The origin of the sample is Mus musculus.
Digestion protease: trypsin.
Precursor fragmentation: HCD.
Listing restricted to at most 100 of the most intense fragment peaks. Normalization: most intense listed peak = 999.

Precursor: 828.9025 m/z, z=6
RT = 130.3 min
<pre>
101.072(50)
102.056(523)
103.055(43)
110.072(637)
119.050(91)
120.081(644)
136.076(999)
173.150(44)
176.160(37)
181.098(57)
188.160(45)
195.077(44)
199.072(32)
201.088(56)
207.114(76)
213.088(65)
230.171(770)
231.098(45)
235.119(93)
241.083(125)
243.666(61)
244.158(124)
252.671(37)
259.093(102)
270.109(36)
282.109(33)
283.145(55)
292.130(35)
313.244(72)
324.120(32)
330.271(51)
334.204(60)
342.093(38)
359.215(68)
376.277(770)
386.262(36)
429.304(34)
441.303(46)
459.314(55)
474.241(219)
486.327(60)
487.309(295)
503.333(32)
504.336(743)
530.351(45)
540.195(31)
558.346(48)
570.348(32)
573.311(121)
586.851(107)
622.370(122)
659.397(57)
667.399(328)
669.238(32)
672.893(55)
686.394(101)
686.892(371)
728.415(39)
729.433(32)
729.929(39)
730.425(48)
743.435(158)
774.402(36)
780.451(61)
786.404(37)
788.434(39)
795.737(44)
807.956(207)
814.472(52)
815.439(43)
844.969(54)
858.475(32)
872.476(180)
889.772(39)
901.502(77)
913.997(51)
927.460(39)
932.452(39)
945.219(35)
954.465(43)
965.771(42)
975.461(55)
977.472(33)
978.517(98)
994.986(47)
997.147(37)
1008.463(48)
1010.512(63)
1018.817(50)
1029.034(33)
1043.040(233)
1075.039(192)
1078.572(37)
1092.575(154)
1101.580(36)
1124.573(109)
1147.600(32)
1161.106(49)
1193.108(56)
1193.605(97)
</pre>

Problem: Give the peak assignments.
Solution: y1 = 376.277, y2 = 504.336, y2++ = 252.671, y3 = 667.399, y3++ = 334.204, y4 = 814.472, y5 = 901.502, y7 = 1101.580, y8++ = 729.929, y9++ = 780.451, y10++ = 844.969, b1 = 359.215, b2 = 474.241, b3 = 573.311, b4 = 686.394, b5 = 815.439, b6++ = 586.851, b7++ = 622.370, b8++ = 686.892, b9++ = 743.435, b10++ = 807.956, b11++ = 872.476, b13++ = 1010.512, b14++ = 1075.039, b15++ = 1124.573, b16++ = 1193.108, b16+++ = 795.737, y2-H2O = 486.327, y2-NH3 = 487.309, y2-NH3++ = 244.158, int. AE = 201.088, int. ET-H2O = 213.088, int. ET = 231.098, int. HP = 235.119, int. EE-H2O = 241.083, int. EE = 259.093, int. YQ = 292.130, int. K(+229.16)A = 429.304, int. TK(+229.16)-H2O = 441.303, int. TK(+229.16) = 459.314, int. TK(+229.16)A = 530.351, int. EK(+229.16)A = 558.346, int. ETK(+229.16)A = 659.397, imm(Q) = 101.072, imm(E) = 102.056, imm(H) = 110.072, imm(F) = 120.081, imm(Y) = 136.076, tag ion = 230.171, y8++ isotope = 730.425, b16++ isotope = 1193.605

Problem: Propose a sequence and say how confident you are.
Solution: {"(+229.16)-EDVIEK(+229.16)AELEEM(+15.99)EEVHPS(+79.97)DEEEEETK(+229.16)AESFYQK(+229.16)": 0.95, "(+229.16)-EDVIEK(+229.16)AELEEM(+15.99)EEVHPSDEEEEET(+79.97)K(+229.16)AESFYQK(+229.16)": 0.05}

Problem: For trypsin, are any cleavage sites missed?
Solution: Yes, 2; the enzyme did not cut after K6 and K26.

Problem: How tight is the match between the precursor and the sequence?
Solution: Calculation gives m/z 828.8988, hence an error of +4.4 ppm.